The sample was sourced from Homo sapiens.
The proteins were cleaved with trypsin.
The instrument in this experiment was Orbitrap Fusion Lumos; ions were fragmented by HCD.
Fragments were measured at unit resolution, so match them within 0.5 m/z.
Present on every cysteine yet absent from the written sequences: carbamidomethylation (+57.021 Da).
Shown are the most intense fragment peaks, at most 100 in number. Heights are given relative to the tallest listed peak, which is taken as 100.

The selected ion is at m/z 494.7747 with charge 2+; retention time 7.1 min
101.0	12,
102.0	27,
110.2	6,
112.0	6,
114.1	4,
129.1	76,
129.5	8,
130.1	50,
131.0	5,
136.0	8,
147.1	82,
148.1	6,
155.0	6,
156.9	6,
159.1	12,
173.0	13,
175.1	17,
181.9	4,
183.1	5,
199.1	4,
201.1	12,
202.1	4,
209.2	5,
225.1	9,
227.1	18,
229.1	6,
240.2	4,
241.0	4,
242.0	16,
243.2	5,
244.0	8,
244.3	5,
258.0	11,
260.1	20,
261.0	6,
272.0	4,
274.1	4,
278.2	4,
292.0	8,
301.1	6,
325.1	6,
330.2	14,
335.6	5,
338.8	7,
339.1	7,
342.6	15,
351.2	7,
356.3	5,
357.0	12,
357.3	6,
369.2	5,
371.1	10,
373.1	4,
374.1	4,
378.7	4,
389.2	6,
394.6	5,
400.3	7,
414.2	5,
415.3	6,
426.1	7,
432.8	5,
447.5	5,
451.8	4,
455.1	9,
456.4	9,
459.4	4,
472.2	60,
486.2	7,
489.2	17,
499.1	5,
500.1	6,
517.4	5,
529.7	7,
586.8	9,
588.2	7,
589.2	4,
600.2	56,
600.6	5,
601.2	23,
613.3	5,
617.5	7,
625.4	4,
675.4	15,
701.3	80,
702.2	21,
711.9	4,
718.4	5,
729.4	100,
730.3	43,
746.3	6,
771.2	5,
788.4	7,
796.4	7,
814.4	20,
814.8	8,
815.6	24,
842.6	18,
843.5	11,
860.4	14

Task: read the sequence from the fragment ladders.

Neutral precursor mass: 987.535 Da, from m/z 494.7747 at charge 2+.

From the C-terminus, the y series, with water plus one proton (19.018) as its origin:
y1 175.1: +156.1 = R
y ion 472.2: +297.1 = a gap (could be C(+57.02) + H, in either order)
y ion 600.2: +128.0 = K/Q
y ion 701.3: +101.1 = T
MH+ - last y ion: 287.2 = a gap (could be M + R, or T + W, in either order)

Reading the b ions from the N-terminus, with a proton (1.007) as the start:
b2 173.0: +172.0 = a gap (could be A + T, or D + G, in either order)
b4 389.2: +216.2 = a gap (could be D + T, or E + S, in either order)
b6 588.2: +199.0 = a gap (could be A + K/Q, in either order)
b8 814.4: +226.2 = a gap (could be E + P, or L/I + L/I, in either order)
Interval from the last b ion to the full peptide (MH+ less H2O): 156.1 = R

Between the cleavages of b 173.0 and y 701.3, by the precursor mass: 115.2 = D
Between the cleavages of b 588.2 and y 472.2, by the precursor mass: 70.9 = A

Together the steps give (172.0 Da)DT(K/Q)A(226.2 Da)R, with each open stretch written as its mass.

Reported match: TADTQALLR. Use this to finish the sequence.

TA weighs 172.085, for the gap of 172.0.
LL weighs 226.168, for the gap of 226.2.
The whole peptide comes to 987.535 Da, against 987.535 measured.

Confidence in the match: strong, 95%
Fragment annotation: b(2)-18 155.0; b(2) 173.0; y(1) 175.1; a(3) 260.1; b(4)-18 371.1; b(4) 389.2; y(4) 472.2; b(5)-18 499.1; b(5)-17 500.1; b(6) 588.2; y(5) 600.2; y(6) 701.3; y(6) isotope 702.2; b(8)-18 796.4; b(8) 814.4